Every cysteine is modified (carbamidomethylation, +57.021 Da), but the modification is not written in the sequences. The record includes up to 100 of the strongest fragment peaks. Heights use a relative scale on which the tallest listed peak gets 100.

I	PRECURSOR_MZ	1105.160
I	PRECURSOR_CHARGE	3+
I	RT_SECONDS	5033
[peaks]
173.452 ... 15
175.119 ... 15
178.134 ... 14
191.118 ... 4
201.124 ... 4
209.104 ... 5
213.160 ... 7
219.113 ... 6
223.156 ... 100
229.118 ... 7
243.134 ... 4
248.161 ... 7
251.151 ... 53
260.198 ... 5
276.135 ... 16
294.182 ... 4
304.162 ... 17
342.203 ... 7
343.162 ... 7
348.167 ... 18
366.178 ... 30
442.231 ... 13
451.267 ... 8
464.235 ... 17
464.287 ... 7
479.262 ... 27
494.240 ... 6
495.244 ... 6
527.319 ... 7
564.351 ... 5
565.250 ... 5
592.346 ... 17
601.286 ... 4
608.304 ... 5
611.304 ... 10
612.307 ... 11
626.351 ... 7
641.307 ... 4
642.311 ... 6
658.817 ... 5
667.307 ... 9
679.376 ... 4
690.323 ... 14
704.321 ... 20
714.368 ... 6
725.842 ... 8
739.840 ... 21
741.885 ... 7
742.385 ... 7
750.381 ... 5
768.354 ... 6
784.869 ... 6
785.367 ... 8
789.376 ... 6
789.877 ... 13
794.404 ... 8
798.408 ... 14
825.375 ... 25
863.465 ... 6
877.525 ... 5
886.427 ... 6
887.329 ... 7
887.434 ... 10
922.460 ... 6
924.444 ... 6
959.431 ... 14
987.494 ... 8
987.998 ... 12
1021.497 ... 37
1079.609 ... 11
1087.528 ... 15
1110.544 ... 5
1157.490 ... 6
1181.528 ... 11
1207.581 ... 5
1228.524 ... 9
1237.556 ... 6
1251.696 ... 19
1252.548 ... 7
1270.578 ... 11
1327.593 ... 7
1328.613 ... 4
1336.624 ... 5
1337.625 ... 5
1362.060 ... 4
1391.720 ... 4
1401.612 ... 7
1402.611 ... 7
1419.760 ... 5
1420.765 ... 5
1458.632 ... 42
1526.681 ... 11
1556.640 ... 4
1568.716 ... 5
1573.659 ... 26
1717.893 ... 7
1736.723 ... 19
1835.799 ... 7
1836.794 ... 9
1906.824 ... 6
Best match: HIDLLSDQTSCHAVYDGGYCPVGTSFEER
Reliability: 0.99
PTMs: only the fixed ones
Matched intensity: 57%
Backbone bonds with an ion: 23 of 28
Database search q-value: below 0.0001
Protein match: Urocanate hydratase (hutU, D5RDU2)
Location: 339-367
Order not shown by the fragments: H1-I2, T9-S10, G18-Y19, S25-E27
Assigned peaks:
* 175.119 = y1+
* 201.124 = int. LS
* 209.104 = int. HA
* 223.156 = a2+
* 229.118 = int. ID
* 251.151 = b2+
* 304.162 = y2+
* 342.203 = int. IDL
* 348.167 = b3-H2O+
* 366.178 = b3+
* 442.231 = int. PVGTS
* 451.267 = a4+
* 479.262 = b4+
* 564.351 = a5+
* 592.346 = b5+
* 667.307 = y5+
* 679.376 = b6+
* 704.321 = b12++
* 739.840 = b13++
* 768.354 = y6+
* 789.376 = b14++
* 794.404 = b7+
* 825.375 = y7+
* 922.460 = b8+
* 924.444 = y8+
* 1021.497 = y9+
* 1110.544 = b10+
* 1181.528 = y10+
* 1270.578 = b11+
* 1401.612 = y12+
* 1402.611 = y12+ 13C
* 1458.632 = y13+
* 1556.640 = y14-NH3+
* 1573.659 = y14+
* 1736.723 = y15+
* 1835.799 = y16+
* 1836.794 = y16+ 13C
* 1906.824 = y17+

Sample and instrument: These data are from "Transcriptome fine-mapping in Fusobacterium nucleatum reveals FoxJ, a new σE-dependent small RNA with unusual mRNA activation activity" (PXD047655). organism=Fusobacterium nucleatum subsp. nucleatum ATCC 23726. Recorded for this sample: strain: ATCC 23726; material: cells; genome: NZ_CP028109.1. Enzymatic digestion was performed using trypsin. Instrument: Orbitrap Fusion; fragmentation: HCD.